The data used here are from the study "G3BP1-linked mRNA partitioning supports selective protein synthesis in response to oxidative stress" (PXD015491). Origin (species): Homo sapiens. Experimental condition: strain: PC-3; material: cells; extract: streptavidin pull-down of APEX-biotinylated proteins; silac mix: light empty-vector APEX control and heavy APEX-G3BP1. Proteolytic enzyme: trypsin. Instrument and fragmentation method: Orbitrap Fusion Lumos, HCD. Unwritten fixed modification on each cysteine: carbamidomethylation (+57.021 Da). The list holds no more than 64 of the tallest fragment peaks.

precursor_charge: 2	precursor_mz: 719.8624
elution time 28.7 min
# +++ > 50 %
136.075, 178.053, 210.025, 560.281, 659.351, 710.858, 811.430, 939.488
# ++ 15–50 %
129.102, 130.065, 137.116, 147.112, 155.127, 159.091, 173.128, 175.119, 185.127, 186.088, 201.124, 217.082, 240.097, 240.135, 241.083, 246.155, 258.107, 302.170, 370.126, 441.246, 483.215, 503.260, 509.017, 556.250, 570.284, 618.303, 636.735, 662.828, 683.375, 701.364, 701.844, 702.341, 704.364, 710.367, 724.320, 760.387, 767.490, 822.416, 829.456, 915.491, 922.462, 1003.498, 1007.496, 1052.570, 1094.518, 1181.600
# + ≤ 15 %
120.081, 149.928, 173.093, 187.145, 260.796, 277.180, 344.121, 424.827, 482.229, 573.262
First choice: QEELQQLEQQR[+10.0083]
Reliability: 0.99
Formula: C52[13C]6H97N15[15N]4O23
Calculated monoisotopic mass: 1437.7087 Da
Bonds covered: 8 of 10
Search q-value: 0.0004
Protein match: Plectin (PLEC, Q15149)
Residues: 2707-2717
Peak assignments: [(185.127, "y(1)"), (240.097, "b(2)-H2O"), (241.083, "b(2)-NH3"), (258.107, "b(2)"), (370.126, "b(3)-NH3"), (441.246, "y(3)"), (482.229, "b(4)-H2O"), (483.215, "b(4)-NH3"), (570.284, "y(4)"), (683.375, "y(5)"), (710.858, "prec-H2O++"), (811.430, "y(6)"), (922.462, "y(7)-NH3"), (939.488, "y(7)"), (1052.570, "y(8)"), (1181.600, "y(9)")]